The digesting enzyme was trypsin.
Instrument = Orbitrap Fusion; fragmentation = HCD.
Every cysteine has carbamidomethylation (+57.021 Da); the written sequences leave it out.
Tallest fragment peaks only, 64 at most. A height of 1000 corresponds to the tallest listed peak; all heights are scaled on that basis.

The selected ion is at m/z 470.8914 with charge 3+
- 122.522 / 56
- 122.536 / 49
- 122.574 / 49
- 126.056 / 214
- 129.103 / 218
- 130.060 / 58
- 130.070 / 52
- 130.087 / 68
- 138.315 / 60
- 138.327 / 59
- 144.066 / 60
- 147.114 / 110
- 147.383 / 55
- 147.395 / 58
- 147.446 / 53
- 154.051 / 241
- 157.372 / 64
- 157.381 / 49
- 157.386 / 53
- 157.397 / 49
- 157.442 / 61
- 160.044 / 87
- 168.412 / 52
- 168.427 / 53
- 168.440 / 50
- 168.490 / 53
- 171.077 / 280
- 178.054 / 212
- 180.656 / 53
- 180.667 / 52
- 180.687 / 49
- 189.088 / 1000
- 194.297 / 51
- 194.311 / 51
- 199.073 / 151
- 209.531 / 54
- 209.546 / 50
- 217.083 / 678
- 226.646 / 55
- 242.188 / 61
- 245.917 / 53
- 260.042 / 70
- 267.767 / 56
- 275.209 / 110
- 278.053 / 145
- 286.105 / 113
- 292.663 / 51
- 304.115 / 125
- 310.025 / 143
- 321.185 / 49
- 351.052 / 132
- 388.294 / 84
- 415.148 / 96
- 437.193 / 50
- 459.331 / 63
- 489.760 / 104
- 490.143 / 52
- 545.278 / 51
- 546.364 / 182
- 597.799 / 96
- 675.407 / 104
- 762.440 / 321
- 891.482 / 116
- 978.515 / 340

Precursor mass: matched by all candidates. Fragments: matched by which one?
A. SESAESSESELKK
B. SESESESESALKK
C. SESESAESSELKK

Result: B, SESESESESALKK. Matches (b and y ions) = 6 for A, 13 for B and 9 for C.

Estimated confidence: 99%
Annotated peaks: 147.114 y1 | 275.209 y2 | 388.294 y3 | 459.331 y4 | 546.364 y5 | 675.407 y6 | 762.440 y7 | 891.482 y8 | 978.515 y9 | 489.760 y9^2+ | 597.799 y11^2+ | 217.083 b2 | 304.115 b3 | 129.103 y1-H2O | 130.087 y1-NH3 | 545.278 y10-H2O^2+ | 199.073 b2-H2O | 286.105 b3-H2O | 415.148 b4-H2O | 189.088 a2 | 242.188 internal-LK